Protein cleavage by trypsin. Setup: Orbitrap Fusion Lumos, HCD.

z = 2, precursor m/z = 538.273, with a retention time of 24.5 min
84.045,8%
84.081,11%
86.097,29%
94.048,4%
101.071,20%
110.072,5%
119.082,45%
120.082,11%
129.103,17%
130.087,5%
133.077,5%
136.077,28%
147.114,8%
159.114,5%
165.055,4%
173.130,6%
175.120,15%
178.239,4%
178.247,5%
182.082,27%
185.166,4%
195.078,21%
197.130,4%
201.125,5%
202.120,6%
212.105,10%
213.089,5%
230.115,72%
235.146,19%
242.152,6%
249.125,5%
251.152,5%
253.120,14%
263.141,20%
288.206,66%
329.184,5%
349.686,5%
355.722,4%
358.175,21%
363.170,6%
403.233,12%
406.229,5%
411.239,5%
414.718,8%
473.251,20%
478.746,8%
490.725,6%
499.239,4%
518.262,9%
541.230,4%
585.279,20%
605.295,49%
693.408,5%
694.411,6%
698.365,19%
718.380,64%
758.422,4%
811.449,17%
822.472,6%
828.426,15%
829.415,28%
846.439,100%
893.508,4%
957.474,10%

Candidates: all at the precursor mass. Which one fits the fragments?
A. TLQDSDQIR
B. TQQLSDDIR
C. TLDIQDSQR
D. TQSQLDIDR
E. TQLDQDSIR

The answer is TQQLSDDIR, option B.

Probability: 99%
Peak identities: y1+ (175.120); y2+ (288.206); y3+ (403.233); y4+ (518.262); y5+ (605.295); y6+ (718.380); y7+ (846.439); b2+ (230.115); b3+ (358.175); y7-H2O+ (828.426); y7-NH3+ (829.415); y7-H2O++ (414.718); y8-NH3+ (957.474); y8-H2O++ (478.746); b2-H2O+ (212.105); b2-NH3+ (213.089); a2+ (202.120); LS-CO internal (173.130); LS internal (201.125); QL internal (242.152); QLS internal (329.184); immonium Q-NH3 (84.045); immonium L/I (86.097); immonium Q (101.071)